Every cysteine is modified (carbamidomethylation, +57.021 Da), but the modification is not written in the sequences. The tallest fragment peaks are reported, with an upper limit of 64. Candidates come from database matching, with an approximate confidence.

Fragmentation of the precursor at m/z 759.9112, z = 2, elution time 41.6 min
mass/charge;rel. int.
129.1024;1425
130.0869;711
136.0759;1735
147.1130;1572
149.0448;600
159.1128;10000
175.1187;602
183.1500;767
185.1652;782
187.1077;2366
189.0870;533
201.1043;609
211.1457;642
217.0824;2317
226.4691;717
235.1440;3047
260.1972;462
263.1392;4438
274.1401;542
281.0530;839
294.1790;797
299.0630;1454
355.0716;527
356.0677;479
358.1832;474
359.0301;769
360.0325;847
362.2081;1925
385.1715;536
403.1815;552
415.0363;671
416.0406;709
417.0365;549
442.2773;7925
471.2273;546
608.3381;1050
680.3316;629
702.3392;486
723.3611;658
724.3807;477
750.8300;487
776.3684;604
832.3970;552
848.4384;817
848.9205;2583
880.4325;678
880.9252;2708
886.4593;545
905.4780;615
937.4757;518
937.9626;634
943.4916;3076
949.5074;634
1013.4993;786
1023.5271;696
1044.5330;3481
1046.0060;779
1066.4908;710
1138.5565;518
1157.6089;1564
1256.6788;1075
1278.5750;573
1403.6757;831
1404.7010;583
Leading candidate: YVVLTGSELDPGIR [99%]
Mods: none; Molecular formula: C68H111N17O22; Calculated monoisotopic mass: 1517.8090 Da; Precursor mass error: -0.7 ppm; Explained intensity: 36%; Residues whose order the peaks leave open: Y1-V2, S7-D10, P11-I13
Fragment matches: [(136.0759, "immonium Y"), (175.1187, "y1"), (235.1440, "a2"), (263.1392, "b2"), (362.2081, "b3"), (442.2773, "y4"), (886.4593, "y8"), (943.4916, "y9"), (1044.5330, "y10"), (1157.6089, "y11"), (1256.6788, "y12")]

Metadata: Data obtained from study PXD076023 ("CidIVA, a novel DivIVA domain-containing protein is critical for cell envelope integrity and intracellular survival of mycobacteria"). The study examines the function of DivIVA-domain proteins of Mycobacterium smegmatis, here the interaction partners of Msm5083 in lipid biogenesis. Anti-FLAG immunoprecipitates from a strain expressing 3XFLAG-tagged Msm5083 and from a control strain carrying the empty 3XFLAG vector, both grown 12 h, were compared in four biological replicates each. Recorded for this sample: organism: Mycobacterium smegmatis; material: cell lysate immunoprecipitate; treatment: anti-FLAG pull-down; time: 12 h growth. Digest: trypsin. Instrument: orbitrap (fragmentation by HCD).